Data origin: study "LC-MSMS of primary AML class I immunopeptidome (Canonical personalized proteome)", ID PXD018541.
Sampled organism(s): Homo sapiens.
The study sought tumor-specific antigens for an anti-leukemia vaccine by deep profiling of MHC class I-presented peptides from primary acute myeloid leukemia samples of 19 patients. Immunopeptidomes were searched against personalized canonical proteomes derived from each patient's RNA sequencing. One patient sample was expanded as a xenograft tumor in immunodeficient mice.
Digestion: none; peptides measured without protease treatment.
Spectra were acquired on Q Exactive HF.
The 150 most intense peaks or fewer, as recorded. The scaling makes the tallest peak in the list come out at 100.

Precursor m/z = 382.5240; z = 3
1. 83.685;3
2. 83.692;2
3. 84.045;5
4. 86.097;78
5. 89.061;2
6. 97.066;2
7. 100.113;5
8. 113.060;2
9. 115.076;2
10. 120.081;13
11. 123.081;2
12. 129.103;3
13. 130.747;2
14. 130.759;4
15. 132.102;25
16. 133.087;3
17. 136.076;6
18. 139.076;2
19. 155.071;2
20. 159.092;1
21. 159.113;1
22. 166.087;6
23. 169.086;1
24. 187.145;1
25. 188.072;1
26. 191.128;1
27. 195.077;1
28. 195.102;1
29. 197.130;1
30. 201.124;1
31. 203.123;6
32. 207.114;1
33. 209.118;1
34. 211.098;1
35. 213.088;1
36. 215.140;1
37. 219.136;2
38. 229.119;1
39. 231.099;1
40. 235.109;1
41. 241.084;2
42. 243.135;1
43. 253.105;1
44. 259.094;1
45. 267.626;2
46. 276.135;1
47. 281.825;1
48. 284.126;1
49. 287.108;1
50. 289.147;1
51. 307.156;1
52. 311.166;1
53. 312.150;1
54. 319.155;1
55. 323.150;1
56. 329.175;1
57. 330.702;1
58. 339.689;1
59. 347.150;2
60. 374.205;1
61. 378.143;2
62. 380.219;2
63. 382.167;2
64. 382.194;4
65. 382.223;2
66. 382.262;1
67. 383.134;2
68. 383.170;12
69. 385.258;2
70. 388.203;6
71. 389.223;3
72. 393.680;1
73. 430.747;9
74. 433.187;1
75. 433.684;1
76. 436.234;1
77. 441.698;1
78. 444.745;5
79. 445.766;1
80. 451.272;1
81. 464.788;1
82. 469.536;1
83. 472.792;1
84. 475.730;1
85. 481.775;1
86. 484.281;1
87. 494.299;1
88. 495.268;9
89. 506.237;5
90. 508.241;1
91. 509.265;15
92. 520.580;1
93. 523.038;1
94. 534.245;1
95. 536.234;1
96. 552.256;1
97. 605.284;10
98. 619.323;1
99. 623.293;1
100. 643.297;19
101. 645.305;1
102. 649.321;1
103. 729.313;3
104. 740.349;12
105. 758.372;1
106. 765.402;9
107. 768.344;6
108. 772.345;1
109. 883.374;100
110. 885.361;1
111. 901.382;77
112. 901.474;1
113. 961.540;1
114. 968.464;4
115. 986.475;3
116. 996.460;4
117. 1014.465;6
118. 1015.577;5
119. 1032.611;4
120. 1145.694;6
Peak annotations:
132.102  y1
259.094  b2
552.256  b4
623.293  b5
312.150  b5^2
393.680  b6^2
901.382  b7
1014.465  b8
241.084  b2-H2O
378.143  b3-H2O
534.245  b4-H2O
267.626  b4-H2O^2
605.284  b5-H2O
768.344  b6-H2O
883.374  b7-H2O
996.460  b8-H2O
231.099  a2
986.475  a8
201.124  int(DL-CO)
207.114  int(AY-CO)
229.119  int(DL)
235.109  int(AY)
506.237  int(RAYD)
84.045  Imm-E-H2O
86.097  Imm-L/I
136.076  Imm-Y
Interpretation: EEHRAYDLL
Certainty: confident, 99%
Modifications: none
Chemical formula: C50H76N14O17
Theoretical neutral mass: 1144.5513 Da
Precursor error: -1.0 ppm
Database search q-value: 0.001
Protein: DNA-binding protein Ikaros (IKZF1, Q13422)
Position in protein: 430-438
Species: Homo sapiens
Precursor neutral mass: 1144.550 Da